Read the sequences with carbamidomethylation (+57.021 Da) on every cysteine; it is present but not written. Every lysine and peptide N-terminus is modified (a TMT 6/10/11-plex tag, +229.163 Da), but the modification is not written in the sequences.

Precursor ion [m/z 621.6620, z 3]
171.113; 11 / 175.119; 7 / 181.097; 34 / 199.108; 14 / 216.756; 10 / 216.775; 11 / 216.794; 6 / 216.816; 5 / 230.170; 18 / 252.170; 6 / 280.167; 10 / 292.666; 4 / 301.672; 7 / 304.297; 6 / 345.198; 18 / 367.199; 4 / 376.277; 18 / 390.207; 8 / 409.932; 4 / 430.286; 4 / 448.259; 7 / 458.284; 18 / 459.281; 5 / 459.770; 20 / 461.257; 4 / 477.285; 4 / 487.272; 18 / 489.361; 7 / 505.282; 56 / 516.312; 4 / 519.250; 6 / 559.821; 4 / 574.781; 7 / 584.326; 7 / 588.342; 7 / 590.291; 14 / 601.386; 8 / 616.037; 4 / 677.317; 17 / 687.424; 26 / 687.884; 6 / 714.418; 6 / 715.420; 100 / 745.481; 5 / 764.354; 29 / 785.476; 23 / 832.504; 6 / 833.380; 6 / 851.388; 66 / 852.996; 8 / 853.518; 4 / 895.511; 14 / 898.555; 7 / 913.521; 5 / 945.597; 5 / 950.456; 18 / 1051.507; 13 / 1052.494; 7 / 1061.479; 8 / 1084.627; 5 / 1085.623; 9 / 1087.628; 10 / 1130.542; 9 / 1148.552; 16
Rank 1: SSTPLPTVSSSAENTR - secure, 99%
Modified residues: only the fixed ones | Mass error: +3.1 ppm | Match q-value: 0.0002 | Source protein: Lamina-associated polypeptide 2, isoform beta (Tmpo, Q62733) | Protein positions: 157-172 | Organism: Rattus norvegicus | Measured neutral mass: 1861.964 Da
Peak identities: internal TP-28 at 171.113 | y1 at 175.119 | internal TP-18 at 181.097 | internal TP at 199.108 | tag ion at 230.170 | y3 at 390.207 | a3 at 477.285 | b3-18 at 487.272 | b3 at 505.282 | y4 at 519.250 | y11(2+) at 574.781 | b4-18 at 584.326 | y5 at 590.291 | y6 at 677.317 | a5 at 687.424 | b5 at 715.420 | y7 at 764.354 | y8-18 at 833.380 | y8 at 851.388 | b7-18 at 895.511 | b7 at 913.521 | y9 at 950.456 | y10 at 1051.507 | y11-18 at 1130.542 | y11 at 1148.552

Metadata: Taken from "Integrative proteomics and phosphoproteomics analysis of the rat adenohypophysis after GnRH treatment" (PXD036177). Species sampled: Rattus norvegicus. The sample: material: adenohypophysis; multiplexed conditions: negative control and GnRH (gonadorelin) treated. Digestion of the proteins employed trypsin. Acquisition details: instrument Q Exactive HF, fragmentation HCD.